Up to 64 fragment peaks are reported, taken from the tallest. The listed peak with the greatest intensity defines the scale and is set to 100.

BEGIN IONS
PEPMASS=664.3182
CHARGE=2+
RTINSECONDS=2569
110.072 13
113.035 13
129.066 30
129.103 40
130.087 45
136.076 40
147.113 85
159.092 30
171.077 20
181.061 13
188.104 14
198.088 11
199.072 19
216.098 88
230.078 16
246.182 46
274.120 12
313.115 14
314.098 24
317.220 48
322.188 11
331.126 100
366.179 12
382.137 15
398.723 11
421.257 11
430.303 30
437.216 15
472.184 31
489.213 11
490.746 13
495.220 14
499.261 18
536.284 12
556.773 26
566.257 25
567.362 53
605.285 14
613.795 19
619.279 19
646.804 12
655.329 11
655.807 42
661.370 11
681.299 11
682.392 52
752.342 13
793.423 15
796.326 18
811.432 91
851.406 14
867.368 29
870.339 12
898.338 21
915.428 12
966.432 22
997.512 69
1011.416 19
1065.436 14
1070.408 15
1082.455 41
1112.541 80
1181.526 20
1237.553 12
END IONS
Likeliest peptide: TNN[+0.9840]WEDHLAVK
Confidence: very strong, 99%
Mods: deamidation on N3
Monoisotopic mass: 1326.6204 Da
Mass error: +1.1 ppm
Taxon: Homo sapiens
Fragment ions: 110.072: imm(H), 129.103: y1-H2O+, 130.087: y1-NH3+, 147.113: y1+, 159.092: imm(W), 188.104: a2+, 198.088: b2-H2O+, 199.072: b2-NH3+, 216.098: b2+, 230.078: int(NN[+0.9840]), 246.182: y2+, 313.115: b3-H2O+, 314.098: b3-NH3+, 317.220: y3+, 322.188: int(HLA), 331.126: b3+, 366.179: int(DHL), 382.137: int(EDH), 421.257: int(HLAV), 430.303: y4+, 437.216: int(DHLA), 490.746: y8-NH3++, 495.220: int(EDHL), 499.261: y8++, 556.773: y9++, 567.362: y5+, 605.285: y10-NH3++, 613.795: y10++, 655.807: precursor-NH3++, 682.392: y6+, 793.423: y7-H2O+, 811.432: y7+, 870.339: a7+, 898.338: b7+, 997.512: y8+, 1011.416: b8+, 1065.436: b9-NH3+, 1082.455: b9+, 1112.541: y9+, 1181.526: b10+

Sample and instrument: The analysed material came from Homo sapiens. Fragmentation by HCD.